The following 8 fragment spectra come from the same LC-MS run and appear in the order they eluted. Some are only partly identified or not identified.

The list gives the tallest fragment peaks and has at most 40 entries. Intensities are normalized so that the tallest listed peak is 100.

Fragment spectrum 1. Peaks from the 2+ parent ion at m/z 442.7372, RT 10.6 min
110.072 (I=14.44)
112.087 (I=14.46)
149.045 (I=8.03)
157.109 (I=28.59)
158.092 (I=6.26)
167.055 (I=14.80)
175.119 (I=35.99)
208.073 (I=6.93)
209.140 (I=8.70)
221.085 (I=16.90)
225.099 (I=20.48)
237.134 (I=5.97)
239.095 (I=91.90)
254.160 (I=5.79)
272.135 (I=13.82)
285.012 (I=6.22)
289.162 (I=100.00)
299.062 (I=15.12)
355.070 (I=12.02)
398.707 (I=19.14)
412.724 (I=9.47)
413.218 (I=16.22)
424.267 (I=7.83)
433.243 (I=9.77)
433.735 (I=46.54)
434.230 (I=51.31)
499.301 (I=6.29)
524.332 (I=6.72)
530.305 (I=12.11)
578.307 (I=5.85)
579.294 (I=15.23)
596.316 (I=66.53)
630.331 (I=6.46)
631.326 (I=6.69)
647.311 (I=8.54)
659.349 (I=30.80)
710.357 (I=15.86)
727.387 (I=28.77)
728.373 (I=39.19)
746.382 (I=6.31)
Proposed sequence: RPAVGN[+0.9840]NR - 99%
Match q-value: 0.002
Measured neutral mass: 883.460 Da
Annotated peaks: 112.087 [imm R-NH3] | 157.109 [y1-H2O] | 158.092 [y1-NH3] | 175.119 [y1] | 237.134 [b2-NH3] | 254.160 [b2] | 272.135 [y2-NH3] | 289.162 [y2] | 424.267 [b4] | 433.735 [prec-H2O^2] | 434.230 [prec-NH3^2] | 578.307 [b6-H2O] | 579.294 [b6-NH3] | 596.316 [b6] | 710.357 [b7] | 728.373 [y7]

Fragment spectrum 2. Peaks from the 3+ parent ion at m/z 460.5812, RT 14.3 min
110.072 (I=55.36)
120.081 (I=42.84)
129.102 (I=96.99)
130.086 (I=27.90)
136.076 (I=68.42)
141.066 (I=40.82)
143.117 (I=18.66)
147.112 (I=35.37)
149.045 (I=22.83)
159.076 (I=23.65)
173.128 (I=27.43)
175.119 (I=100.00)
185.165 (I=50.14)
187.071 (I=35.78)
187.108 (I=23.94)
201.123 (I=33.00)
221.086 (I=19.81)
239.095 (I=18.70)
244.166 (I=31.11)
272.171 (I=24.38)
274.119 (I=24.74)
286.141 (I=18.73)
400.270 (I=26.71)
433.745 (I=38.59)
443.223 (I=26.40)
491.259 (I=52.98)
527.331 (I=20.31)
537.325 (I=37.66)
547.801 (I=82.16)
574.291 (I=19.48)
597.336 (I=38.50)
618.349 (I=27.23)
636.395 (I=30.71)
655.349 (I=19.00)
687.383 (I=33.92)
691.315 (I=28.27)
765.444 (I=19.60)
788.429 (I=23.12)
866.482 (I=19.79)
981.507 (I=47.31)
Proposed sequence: ADVLDTEVHRPK - 99%
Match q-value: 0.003
Measured neutral mass: 1378.722 Da
Annotated peaks: 110.072 [imm H] | 129.102 [y1-H2O] | 130.086 [y1-NH3] | 147.112 [y1] | 159.076 [a2] | 187.071 [b2] | 244.166 [y2] | 286.141 [b3] | 400.270 [y3] | 433.745 [y7^2] | 491.259 [y8^2] | 537.325 [y4] | 547.801 [y9^2] | 597.336 [y10^2] | 636.395 [y5] | 765.444 [y6] | 866.482 [y7] | 981.507 [y8]

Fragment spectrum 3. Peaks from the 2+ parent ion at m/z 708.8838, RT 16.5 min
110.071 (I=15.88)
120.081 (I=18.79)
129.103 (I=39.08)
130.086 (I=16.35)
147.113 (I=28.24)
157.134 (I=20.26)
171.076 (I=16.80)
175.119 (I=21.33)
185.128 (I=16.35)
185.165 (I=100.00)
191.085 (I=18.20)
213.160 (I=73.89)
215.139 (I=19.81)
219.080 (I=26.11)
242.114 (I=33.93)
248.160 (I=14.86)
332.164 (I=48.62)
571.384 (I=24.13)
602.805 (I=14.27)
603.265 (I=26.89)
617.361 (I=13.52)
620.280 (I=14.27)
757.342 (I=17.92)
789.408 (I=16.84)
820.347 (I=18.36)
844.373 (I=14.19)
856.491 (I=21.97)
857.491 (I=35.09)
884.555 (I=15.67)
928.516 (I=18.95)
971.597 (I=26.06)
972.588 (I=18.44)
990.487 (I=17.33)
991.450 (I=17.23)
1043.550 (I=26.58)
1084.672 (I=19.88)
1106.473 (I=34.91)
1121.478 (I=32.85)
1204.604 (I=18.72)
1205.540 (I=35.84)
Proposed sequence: LVLTDEEKN[+0.9840]NLK - 60%; alternatively LVLTDEEKNN[+0.9840]LK - 5%
Measured neutral mass: 1415.753 Da
Annotated peaks (best match): 129.103 [y1-H2O] | 130.086 [y1-NH3] | 147.113 [y1] | 185.165 [a2] | 213.160 [b2] | 602.805 [y10^2] | 617.361 [y5] | 990.487 [y8] | 1204.604 [y10]

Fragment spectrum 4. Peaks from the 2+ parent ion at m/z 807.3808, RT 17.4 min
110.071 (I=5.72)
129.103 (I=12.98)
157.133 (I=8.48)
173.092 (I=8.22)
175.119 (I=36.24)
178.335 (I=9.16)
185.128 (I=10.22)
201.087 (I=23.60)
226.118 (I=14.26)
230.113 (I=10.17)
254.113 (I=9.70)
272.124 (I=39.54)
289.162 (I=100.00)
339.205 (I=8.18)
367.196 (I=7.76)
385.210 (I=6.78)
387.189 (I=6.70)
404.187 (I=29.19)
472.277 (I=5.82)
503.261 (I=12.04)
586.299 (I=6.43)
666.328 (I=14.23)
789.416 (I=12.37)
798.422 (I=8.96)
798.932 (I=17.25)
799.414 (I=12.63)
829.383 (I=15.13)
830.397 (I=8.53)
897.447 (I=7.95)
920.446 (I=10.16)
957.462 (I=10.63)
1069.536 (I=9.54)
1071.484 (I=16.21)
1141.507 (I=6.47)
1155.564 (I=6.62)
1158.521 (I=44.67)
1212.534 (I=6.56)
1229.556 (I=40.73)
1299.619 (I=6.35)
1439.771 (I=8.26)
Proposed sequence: EAALASNQYYVN[+0.9840]NR - 90%; alternatively EAALASNQYYVNN[+0.9840]R - 10%
Measured neutral mass: 1612.747 Da
Annotated peaks (best match): 157.133 [internal AL-CO] | 173.092 [a2] | 175.119 [y1] | 185.128 [internal AL] | 201.087 [b2] | 254.113 [b3-H2O] | 272.124 [b3] | 289.162 [y2] | 367.196 [b4-H2O] | 385.210 [b4] | 404.187 [y3] | 503.261 [y4] | 666.328 [y5] | 829.383 [y6] | 1071.484 [y8] | 1158.521 [y9] | 1212.534 [y10-NH3] | 1229.556 [y10]

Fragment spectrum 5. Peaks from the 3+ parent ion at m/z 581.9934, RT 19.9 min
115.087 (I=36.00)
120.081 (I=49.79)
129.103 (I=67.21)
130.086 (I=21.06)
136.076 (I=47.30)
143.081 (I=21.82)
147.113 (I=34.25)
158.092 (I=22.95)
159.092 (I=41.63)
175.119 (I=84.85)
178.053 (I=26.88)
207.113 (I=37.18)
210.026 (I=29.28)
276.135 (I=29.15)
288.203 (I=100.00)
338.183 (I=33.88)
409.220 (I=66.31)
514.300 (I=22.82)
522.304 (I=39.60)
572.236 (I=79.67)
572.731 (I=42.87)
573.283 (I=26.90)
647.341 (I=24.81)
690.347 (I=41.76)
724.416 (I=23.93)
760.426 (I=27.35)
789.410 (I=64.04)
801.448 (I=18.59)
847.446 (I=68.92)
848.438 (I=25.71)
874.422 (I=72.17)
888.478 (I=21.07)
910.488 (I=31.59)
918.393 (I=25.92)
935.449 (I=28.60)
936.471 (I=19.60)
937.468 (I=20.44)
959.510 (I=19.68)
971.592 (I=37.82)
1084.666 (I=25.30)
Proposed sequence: AASDMAIISGQKPLITK - 90%
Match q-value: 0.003
Measured neutral mass: 1742.958 Da
Annotated peaks: 115.087 [a2] | 129.103 [y1-H2O] | 130.086 [y1-NH3] | 143.081 [b2] | 147.113 [y1] | 801.448 [y15^2] | 971.592 [y9] | 1084.666 [y10]

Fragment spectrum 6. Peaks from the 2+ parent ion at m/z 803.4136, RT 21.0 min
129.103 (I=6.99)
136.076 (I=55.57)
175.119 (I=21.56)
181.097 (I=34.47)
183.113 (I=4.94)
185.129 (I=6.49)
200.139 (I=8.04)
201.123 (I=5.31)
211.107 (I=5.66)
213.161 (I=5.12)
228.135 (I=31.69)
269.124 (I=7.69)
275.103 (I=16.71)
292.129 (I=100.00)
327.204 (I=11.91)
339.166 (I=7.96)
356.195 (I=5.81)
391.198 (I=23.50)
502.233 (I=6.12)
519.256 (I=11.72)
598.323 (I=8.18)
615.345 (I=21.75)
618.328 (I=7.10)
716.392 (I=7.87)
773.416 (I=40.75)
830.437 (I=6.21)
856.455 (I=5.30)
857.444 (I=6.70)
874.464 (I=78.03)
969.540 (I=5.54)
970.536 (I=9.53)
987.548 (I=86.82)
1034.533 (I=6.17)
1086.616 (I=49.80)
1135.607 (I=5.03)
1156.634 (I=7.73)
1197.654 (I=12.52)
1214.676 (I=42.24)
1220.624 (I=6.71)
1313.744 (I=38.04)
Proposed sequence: GQTVSVIDM[+15.9949]SLAVGGR - 25%
Measured neutral mass: 1604.813 Da
Annotated peaks: 175.119 [y1] | 269.124 [b3-H2O] | 857.444 [y9-CH4SO] | 970.536 [y10-CH4SO] | 1034.533 [y10] | 1156.634 [y12-CH4SO] | 1220.624 [y12]

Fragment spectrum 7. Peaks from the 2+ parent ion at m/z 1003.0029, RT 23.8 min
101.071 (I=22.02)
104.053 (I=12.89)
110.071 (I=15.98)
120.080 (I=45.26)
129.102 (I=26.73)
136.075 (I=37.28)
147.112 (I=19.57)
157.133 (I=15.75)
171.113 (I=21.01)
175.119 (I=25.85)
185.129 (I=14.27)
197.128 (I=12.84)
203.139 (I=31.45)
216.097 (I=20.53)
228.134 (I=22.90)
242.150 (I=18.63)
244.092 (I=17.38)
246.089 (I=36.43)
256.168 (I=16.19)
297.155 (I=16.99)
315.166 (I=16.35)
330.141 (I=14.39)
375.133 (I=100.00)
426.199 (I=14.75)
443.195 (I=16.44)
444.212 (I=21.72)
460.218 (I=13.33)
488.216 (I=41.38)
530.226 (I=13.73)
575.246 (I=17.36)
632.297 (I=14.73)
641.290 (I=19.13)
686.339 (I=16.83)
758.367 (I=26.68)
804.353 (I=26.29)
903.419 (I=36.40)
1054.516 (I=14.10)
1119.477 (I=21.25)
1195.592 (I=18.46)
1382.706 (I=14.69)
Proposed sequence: MNEISTQVSELNSQVAALA - 90%
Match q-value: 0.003
Measured neutral mass: 2003.991 Da
Annotated peaks: 101.071 [imm Q] | 104.053 [imm M] | 185.129 [y2-H2O] | 203.139 [y2] | 242.150 [internal VAA] | 246.089 [b2] | 297.155 [internal QVS-H2O] | 315.166 [internal QVS] | 330.141 [internal NSQ] | 375.133 [b3] | 460.218 [a4] | 488.216 [b4] | 575.246 [b5] | 804.353 [b7] | 903.419 [b8]

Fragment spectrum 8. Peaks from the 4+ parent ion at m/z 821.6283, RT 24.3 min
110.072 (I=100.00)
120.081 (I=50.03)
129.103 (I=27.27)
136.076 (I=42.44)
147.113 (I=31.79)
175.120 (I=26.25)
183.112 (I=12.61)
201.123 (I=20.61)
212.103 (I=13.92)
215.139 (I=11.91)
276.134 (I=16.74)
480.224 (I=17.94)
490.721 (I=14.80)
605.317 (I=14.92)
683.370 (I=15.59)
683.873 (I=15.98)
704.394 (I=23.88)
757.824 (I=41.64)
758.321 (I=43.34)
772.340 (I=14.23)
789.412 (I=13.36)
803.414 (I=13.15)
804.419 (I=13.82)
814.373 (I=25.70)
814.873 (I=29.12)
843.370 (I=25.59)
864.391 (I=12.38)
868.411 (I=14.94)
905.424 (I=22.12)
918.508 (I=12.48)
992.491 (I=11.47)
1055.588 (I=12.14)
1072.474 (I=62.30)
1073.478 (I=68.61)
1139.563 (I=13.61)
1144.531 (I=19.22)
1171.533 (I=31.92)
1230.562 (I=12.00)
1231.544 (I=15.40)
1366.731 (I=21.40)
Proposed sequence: SSNHFGAAAHYNAADIVTFHVGYENNSNFK picked at isotope +1 - 40%; alternatively SSNHFGAAAHYN[+0.9840]AADIVTFHVGYENNSNFK - 40%
Measured neutral mass: 3282.484 Da (M+1 peak)
Annotated peaks (best match): 110.072 [imm H] | 120.081 [imm F] | 129.103 [y1-H2O] | 136.076 [imm Y] | 147.113 [y1] | 183.112 [internal VT-H2O] | 201.123 [internal VT] | 276.134 [internal FGA] | 490.721 [b10^2] | 757.824 [b15^2] | 758.321 [b15^2 iso1] | 772.340 [b8] | 814.373 [b16^2] | 814.873 [b16^2 iso1] | 843.370 [b9] | 905.424 [b18-H2O^2] | 1072.474 [y9] | 1073.478 [y9 iso1] | 1171.533 [y10]

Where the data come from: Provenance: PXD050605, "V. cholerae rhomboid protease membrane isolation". The sample was taken from Vibrio cholerae O1 biovar El Tor str. N16961. The sample: strain: N16961; material: membrane fraction; fraction: gel band 10. Protein cleavage by trypsin. Analysis was carried out on Orbitrap Fusion Lumos.